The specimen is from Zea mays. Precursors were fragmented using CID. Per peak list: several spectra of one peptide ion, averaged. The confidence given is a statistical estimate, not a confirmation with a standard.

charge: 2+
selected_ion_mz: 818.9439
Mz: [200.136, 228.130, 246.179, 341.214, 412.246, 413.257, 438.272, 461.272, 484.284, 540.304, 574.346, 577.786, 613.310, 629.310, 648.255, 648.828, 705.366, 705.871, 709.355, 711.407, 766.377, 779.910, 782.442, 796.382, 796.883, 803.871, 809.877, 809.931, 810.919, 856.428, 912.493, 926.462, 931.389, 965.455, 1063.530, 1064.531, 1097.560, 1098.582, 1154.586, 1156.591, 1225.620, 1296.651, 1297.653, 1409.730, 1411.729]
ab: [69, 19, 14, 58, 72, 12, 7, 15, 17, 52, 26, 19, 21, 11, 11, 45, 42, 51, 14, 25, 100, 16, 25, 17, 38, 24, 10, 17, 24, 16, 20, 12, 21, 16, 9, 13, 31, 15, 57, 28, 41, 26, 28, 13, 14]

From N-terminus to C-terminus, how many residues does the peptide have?
Residues: 15.

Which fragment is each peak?
246.179 y2
461.272 y4
574.346 y5
711.407 y6
782.442 y7
1097.560 y9
1154.586 y10
577.786 y10++
1225.620 y11
613.310 y11++
1296.651 y12
648.828 y12++
1409.730 y13
705.366 y13++
228.130 b2
341.214 b3
412.246 b4
540.304 b6
926.462 b9
1063.530 b10
709.355 b7-NH3
200.136 a2
809.931 parent-H2O++
705.871 y13++ 13C
1297.653 y12 13C

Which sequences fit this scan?
NILAAGWEAHLNTVK
Match confidence: almost certain

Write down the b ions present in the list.
b2, b3, b4, b6, b9 and b10.

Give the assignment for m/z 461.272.
m/z 461.272 corresponds to y4, i.e. the last 4 residues (NTVK), charge 1+.

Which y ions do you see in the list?
y2, y4, y5, y6, y7, y9, y10, y11, y12 and y13.